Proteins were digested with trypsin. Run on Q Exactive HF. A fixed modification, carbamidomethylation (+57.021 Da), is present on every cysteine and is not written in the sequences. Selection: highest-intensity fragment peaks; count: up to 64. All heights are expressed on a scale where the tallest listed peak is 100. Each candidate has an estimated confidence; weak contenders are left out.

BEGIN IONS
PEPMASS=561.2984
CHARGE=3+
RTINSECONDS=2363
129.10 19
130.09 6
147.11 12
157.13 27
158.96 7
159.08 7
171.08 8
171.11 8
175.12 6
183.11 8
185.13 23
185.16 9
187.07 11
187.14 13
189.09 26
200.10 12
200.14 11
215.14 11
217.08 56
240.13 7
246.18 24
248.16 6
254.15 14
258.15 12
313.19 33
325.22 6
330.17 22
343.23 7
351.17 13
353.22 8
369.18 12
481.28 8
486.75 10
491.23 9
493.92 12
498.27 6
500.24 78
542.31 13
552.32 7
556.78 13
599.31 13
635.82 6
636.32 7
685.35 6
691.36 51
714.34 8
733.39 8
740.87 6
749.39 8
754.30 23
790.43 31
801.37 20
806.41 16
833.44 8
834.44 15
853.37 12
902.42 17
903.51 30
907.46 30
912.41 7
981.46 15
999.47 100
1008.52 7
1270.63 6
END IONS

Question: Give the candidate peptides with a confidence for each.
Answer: LAQVGTLPTSDTHDVK [0.99]

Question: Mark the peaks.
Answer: y1 (147.11), y2 (246.18), y4 (498.27), y5 (599.31), y6 (714.34), y7 (801.37), y8 (902.42), y9 (999.47), y9^2+ (500.24), y10^2+ (556.78), y12 (1270.63), y12^2+ (635.82), y13^2+ (685.35), b2 (185.13), b3 (313.19), y1-H2O (129.10), y1-NH3 (130.09), y9-H2O (981.46), y9-H2O^2+ (491.23), y14-NH3^2+ (740.87), b6-H2O (552.32), a2 (157.13), internal-GT (159.08), internal-TS-H2O (171.08), internal-TL-CO (187.14), internal-TS (189.09), internal-AQ (200.10), internal-TL (215.14), internal-DT (217.08), internal-VGT-H2O (240.13), internal-VGT (258.15), y12^2+ isotope (636.32)

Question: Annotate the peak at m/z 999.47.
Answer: Identity of m/z 999.47: y9 - the last 9 residues (PTSDTHDVK), charge 1+.

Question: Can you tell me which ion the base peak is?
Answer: The m/z 999.47 peak is y9, meaning the last 9 residues (PTSDTHDVK), charge 1+.

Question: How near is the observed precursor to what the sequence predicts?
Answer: m/z calculated: 561.2967. Resulting error: +3.0 ppm.